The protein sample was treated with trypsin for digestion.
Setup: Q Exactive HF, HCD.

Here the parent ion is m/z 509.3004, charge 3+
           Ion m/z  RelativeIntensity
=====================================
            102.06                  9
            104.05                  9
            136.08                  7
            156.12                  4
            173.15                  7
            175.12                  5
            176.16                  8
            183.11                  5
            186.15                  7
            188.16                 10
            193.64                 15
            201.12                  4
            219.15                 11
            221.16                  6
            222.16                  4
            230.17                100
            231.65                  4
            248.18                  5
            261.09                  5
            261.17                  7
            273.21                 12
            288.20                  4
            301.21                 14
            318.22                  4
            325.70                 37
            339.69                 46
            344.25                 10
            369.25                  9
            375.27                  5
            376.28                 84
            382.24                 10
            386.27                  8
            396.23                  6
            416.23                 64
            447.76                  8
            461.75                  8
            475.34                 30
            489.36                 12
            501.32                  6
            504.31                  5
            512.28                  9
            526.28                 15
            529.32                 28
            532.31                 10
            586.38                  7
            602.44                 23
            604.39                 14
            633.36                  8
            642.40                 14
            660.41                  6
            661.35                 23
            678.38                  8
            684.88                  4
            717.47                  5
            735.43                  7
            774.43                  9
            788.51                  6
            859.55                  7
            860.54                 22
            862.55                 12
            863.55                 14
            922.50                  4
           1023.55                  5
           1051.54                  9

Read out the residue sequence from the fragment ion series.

A precursor at m/z 509.3004 with charge 3+ means a neutral mass of 1524.879 Da.

Take water plus a proton (19.018) as the start and read the y series from the C-terminus:
y1 376.28: +357.26 = K(+229.16)
y2 475.34: +99.06 = V
y3 604.39: +129.05 = E
y4 735.43: +131.04 = M
From the final y ion to the full peptide (MH+): 790.46 = an unread stretch

b ions read from the N-terminal end; the starting point is a proton (1.007):
b1 386.27: +385.26 = R with the terminal +229.16
b3 678.38: +292.11 = a gap, perhaps E + Y
b5 922.50: +244.12 = a gap, perhaps F + P, or L/I + M
b6 1051.54: +129.04 = E
The last b ion falls 456.34 short of MH+ minus water, which corresponds to a gap, perhaps K(+229.16) + V

Given the precursor mass, the b ion at 678.38 and the y ion at 735.43 break bonds that are 113.08 apart: L/I

What the steps support is (+229.16)-R[292.11]LMEVK(+229.16); they leave the rest open. L = Leu or Ile.

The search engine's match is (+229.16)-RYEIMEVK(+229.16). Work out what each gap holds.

292.11 Da is YE, whose residues add up to 292.106.
Whole peptide: calculated 1524.874 Da, measured 1524.879.

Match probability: 99%
What each peak is: {"376.28": "y1", "475.34": "y2", "604.39": "y3", "735.43": "y4", "386.27": "b1", "193.64": "b1 2+", "678.38": "b3", "339.69": "b3 2+", "396.23": "b4 2+", "922.50": "b5", "461.75": "b5 2+", "1051.54": "b6", "526.28": "b6 2+", "586.38": "y3-H2O", "532.31": "b2-NH3", "661.35": "b3-NH3", "774.43": "b4-NH3", "1023.55": "a6", "102.06": "immonium E", "104.05": "immonium M", "136.08": "immonium Y", "230.17": "tag ion"}